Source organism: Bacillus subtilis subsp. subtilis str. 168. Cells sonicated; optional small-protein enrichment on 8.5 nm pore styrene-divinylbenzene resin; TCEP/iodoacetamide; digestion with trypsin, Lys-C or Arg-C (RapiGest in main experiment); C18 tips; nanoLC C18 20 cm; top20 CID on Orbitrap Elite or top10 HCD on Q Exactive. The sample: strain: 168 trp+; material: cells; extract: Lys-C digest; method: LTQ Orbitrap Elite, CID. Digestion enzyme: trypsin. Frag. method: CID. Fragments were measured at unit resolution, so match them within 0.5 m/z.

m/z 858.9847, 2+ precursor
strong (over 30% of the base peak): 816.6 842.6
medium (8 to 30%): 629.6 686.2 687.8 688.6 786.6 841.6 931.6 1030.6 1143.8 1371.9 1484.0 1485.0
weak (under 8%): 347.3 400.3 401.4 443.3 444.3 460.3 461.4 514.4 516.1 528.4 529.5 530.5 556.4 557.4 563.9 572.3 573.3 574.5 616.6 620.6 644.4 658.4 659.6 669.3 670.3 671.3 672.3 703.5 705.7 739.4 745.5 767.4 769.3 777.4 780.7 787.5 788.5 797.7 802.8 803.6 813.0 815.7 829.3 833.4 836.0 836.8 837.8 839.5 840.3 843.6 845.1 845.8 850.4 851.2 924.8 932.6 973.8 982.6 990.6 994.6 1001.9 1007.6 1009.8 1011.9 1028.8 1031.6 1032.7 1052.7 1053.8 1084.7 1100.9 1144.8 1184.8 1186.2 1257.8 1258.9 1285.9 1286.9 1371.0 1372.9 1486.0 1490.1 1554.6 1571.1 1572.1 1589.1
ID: (+57.02)-GIDGFRLDVINLISK
Assignment confidence: 70%
Lower-ranked matches: none of these - 30%
Observed mass: 1715.955 Da
Interpreted peaks: 574.5 [y5], 786.6 [y7], 659.6 [y11++], 1490.1 [y13], 745.5 [y13++], 400.3 [b4], 703.5 [b6], 816.6 [b7], 931.6 [b8], 1030.6 [b9], 1143.8 [b10], 1257.8 [b11], 629.6 [b11++], 1371.0 [b12], 686.2 [b12++], 1484.0 [b13], 1571.1 [b14], 556.4 [y5-H2O], 687.8 [y12++ or y6], 787.5 [y7 isotope], 932.6 [b8 isotope], 1031.6 [b9 isotope], 1144.8 [b10 isotope], 1258.9 [b11 isotope], 1485.0 [b13 isotope], 1572.1 [b14 isotope]